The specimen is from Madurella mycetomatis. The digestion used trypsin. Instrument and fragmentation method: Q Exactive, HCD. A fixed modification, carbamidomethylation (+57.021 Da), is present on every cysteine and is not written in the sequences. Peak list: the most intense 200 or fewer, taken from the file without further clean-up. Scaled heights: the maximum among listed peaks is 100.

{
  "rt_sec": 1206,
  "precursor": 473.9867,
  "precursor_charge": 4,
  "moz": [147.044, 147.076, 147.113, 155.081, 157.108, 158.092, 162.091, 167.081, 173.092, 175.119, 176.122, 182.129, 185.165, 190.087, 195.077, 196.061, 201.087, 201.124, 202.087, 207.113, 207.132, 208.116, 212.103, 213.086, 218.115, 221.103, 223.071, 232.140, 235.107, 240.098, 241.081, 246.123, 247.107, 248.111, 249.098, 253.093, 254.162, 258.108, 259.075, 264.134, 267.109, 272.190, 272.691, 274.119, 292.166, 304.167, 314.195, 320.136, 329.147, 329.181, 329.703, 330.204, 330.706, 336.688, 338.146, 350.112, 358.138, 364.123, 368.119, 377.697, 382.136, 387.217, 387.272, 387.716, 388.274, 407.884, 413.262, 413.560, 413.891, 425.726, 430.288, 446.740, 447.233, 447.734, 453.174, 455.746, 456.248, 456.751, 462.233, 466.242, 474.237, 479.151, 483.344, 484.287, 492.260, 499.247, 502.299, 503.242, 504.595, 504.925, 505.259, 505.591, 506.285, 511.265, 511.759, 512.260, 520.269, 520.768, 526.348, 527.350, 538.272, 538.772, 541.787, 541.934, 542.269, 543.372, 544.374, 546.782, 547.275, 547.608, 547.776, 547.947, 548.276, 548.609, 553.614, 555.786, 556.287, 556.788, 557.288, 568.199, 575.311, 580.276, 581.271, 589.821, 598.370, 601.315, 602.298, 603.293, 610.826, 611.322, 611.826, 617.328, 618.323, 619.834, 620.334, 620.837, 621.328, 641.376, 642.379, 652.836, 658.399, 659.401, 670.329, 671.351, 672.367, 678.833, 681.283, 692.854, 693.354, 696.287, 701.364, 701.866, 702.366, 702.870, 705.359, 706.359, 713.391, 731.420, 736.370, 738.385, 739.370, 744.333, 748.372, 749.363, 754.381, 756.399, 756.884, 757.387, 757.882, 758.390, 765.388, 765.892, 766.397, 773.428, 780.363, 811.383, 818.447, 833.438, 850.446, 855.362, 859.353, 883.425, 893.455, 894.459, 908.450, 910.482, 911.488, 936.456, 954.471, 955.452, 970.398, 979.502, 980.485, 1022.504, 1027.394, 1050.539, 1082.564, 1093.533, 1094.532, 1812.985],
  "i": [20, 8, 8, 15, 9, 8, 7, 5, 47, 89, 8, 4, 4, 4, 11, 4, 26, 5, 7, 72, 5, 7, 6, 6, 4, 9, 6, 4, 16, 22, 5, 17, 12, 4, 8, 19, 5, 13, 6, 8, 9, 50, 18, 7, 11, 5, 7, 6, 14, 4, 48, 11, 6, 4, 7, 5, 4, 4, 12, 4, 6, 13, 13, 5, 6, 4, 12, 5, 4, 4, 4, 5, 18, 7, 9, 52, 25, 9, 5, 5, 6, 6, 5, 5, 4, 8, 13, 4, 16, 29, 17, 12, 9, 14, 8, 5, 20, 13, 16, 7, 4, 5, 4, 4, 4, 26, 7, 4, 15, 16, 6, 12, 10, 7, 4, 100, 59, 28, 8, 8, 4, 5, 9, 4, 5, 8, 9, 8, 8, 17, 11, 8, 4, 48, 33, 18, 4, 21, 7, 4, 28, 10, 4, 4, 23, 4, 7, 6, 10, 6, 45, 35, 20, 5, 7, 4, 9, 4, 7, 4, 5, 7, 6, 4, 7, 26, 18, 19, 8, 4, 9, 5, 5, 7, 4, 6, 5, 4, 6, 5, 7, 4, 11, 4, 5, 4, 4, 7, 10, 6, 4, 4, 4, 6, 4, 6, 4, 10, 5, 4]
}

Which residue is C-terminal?
It is arginine (R).

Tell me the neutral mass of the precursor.
Mass (neutral) 1891.918 Da, computed as (m/z − 1.00728) × 4.

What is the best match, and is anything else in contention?
YAEQYKAEHDDLVRR
Assignment confidence: 99%

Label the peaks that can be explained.
157.108  y1-H2O
158.092  y1-NH3
173.092  int. AE-CO
175.119  y1
176.122  y1+i
201.087  int. AE
207.113  a2
207.132  y3-NH3(2+)
208.116  a2+i
235.107  b2
240.098  int. EQ-H2O
249.098  int. EH-H2O
253.093  int. HD
258.108  int. EQ
267.109  int. EH
272.190  y4(2+)
272.691  y4(2+)+i
292.166  int. YK
304.167  y7(3+)
314.195  y2-NH3
320.136  int. AEH-H2O
329.147  int. AEQ
329.181  int. KAE
329.703  y5(2+)
330.204  y5(2+)+i
330.706  y5(2+)+2i
338.146  int. AEH
364.123  int. EHD-H2O
368.119  int. HDD
382.136  int. EHD
387.217  y6(2+)
387.716  y6(2+)+i
413.262  y3-NH3
413.560  y10(3+)
413.891  y10(3+)+i
430.288  y3
446.740  y7-H2O(2+)
447.233  y7-NH3(2+)
447.734  y7-NH3(2+)+i
453.174  int. AEHD
455.746  y7(2+)
456.248  y7(2+)+i
456.751  y7(2+)+2i
466.242  int. KAEH
484.287  int. DLVR
511.265  y8-H2O(2+)
511.759  y8-NH3(2+)
512.260  y8-NH3(2+)+i
520.269  y8(2+)
520.768  y8(2+)+i
526.348  y4-NH3
527.350  y4-NH3+i
543.372  y4
544.374  y4+i
546.782  y9-H2O(2+)
547.275  y9-NH3(2+)
547.776  y9-NH3(2+)+i
553.614  y13(3+)
555.786  y9(2+)
556.287  y9(2+)+i
556.788  y9(2+)+2i
557.288  y9(2+)+3i
610.826  y10-H2O(2+)
611.322  y10-NH3(2+)
611.826  y10-NH3(2+)+i
619.834  y10(2+)
620.334  y10(2+)+i
620.837  y10(2+)+2i
641.376  y5-NH3
642.379  y5-NH3+i
658.399  y5
659.401  y5+i
692.854  y11-NH3(2+)
693.354  y11-NH3(2+)+i
701.364  y11(2+)
701.866  y11(2+)+i
702.366  y11(2+)+2i
702.870  y11(2+)+3i
756.399  y6-NH3
756.884  y12-NH3(2+)
757.387  y12-NH3(2+)+i
757.882  y12-NH3(2+)+2i
758.390  y12-NH3(2+)+3i
765.388  y12(2+)
765.892  y12(2+)+i
766.397  y12(2+)+2i
773.428  y6
893.455  y7-NH3
894.459  y7-NH3+i
910.482  y7
911.488  y7+i
1022.504  y8-NH3
1093.533  y9-NH3
1094.532  y9-NH3+i

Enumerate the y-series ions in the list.
y1, y3, y4, y5, y6, y7, y8, y9, y10, y11, y12 and y13.

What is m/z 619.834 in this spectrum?
It is y10(2+) at m/z 619.834: the last 10 residues (KAEHDDLVRR), charge 2+.

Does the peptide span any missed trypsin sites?
Missed after K6 and R14; count 2.